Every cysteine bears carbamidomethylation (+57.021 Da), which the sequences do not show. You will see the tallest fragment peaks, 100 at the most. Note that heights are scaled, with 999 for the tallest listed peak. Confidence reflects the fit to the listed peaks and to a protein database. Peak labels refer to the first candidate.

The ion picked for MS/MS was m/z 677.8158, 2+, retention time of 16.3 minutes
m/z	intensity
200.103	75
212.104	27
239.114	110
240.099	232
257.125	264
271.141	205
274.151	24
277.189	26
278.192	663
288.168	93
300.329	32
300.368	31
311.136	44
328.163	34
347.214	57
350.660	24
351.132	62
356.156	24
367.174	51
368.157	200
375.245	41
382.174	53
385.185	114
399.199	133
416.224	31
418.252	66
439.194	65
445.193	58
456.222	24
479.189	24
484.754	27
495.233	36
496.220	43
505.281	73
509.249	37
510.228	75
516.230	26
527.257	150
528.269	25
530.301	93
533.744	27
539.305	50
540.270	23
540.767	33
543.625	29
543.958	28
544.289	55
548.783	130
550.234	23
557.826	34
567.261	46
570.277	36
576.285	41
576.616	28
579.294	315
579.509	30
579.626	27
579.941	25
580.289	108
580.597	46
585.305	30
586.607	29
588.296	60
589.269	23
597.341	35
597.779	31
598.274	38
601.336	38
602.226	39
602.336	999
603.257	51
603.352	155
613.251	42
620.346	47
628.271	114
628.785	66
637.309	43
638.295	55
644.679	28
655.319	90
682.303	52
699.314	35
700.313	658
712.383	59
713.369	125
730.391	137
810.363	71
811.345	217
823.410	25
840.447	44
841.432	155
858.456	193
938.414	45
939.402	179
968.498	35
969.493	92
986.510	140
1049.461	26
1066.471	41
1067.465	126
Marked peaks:
  278.192 y2
  445.193 y3
  516.230 y4
  603.257 y5
  700.313 y6
  350.660 y6^2
  271.141 b3
  399.199 b4
  527.257 b5
  655.319 b6
  347.214 y3-98
  418.252 y4-98
  505.281 y5-98
  602.336 y6-98
  682.303 y6-18
  730.391 y7-98
  810.363 y7-18
  811.345 y7-17
  858.456 y8-98
  938.414 y8-18
  939.402 y8-17
  986.510 y9-98
  1066.471 y9-18
  1067.465 y9-17
  533.744 y9-18^2
  597.779 y10-18^2
  598.274 y10-17^2
  382.174 b4-17
  509.249 b5-18
  510.228 b5-17
  637.309 b6-18
  638.295 b6-17
  200.103 int AQ
  257.125 int QQ
  328.163 int AQQ
  385.185 int QQQ
  456.222 int AQQQ
Top hit: AAQQQQPSAS(ph)PR(+6)
Certainty: almost certain
Other possibilities: none
Calculated mass: 1353.6134 Da; Precursor error: +2.7 ppm; Share of listed intensity explained: 59%; Bonds covered: 8 of 11; Species: Homo sapiens; Measured neutral mass: 1353.617 Da; Stretches of unproven order: A1-Q3, P11-R12

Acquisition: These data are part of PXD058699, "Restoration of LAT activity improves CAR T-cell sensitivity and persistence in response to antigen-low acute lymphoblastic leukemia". This sample is of Homo sapiens origin. Experimental condition: strain: Jurkat (CD22BBz CAR clone) co-incubated with NALM6; material: cells; time: 15 min co-incubation; extract: phosphopeptides (TiO2 and Fe-NTA enrichment); fraction: high pH fraction 11. The digesting enzyme was trypsin. Measured on Q Exactive HF-X (HCD).